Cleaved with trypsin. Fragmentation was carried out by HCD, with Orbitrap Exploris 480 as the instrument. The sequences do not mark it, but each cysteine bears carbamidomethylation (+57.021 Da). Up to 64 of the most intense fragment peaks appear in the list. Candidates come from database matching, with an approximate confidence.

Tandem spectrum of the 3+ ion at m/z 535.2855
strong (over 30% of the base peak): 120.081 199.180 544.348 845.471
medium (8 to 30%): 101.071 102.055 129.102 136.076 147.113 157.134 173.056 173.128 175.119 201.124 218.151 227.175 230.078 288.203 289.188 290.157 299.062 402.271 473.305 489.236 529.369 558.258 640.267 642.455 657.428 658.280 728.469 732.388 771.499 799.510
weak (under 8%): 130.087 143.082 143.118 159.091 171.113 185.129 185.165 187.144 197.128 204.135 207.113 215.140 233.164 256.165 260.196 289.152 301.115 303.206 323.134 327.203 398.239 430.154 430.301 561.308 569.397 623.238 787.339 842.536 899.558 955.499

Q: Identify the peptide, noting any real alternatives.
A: ETQGNQFAALAAIAAK, probability 0.99

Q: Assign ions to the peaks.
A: 120.081 F immonium, 544.348 y6, 728.469 y8, 657.428 y7, 658.280 b6, 799.510 y9, 101.071 Q immonium, 147.113 y1, 129.102 y1-H2O, 473.305 y5, 289.188 y3, 218.151 y2, 201.124 y2-NH3, 157.134 AL-CO internal, 640.267 b6-H2O, 402.271 y4, 102.055 a1, 130.087 y1-NH3, 256.165 AAL internal, 185.129 AL internal, 787.339 b7-H2O, 327.203 AALA internal, 143.082 AA internal

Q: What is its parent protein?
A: Xanthine dehydrogenase (xdhB, Q1MDB8, Rhizobium johnstonii), residues 248 to 263; number of other genes with the same peptide: 11.

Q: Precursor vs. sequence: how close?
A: Theoretical m/z = 535.2861, thus error = -1.2 ppm.

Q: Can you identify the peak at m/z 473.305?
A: Peak at m/z 473.305, assigned y5: the last 5 residues (AIAAK), charge 1+.